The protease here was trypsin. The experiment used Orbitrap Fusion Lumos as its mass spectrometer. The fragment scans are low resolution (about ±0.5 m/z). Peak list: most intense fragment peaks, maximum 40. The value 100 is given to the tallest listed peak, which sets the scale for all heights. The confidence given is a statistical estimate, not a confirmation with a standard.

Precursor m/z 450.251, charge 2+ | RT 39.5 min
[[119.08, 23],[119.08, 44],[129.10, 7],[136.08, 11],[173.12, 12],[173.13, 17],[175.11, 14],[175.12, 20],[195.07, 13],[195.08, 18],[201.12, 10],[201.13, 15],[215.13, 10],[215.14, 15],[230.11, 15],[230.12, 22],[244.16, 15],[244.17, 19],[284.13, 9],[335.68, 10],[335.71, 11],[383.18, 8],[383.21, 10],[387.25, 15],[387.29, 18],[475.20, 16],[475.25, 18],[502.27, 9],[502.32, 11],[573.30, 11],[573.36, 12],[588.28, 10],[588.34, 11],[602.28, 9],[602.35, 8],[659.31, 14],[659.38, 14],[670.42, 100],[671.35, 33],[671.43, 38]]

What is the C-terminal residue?
R = arginine.

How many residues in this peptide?
8 residues long.

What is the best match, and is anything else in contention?
* TQPADVLR | high

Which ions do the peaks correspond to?
- 175.12: y1
- 387.29: y3
- 502.32: y4
- 573.36: y5
- 670.42: y6
- 335.71: y6++
- 230.12: b2
- 671.35: y6 isotope

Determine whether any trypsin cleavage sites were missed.
Zero missed sites.

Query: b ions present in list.
b2.

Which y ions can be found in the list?
y1, y3, y4, y5 and y6.

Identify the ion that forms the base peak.
Assignment for m/z 670.42: y6, i.e. the last 6 residues (PADVLR), charge 1+.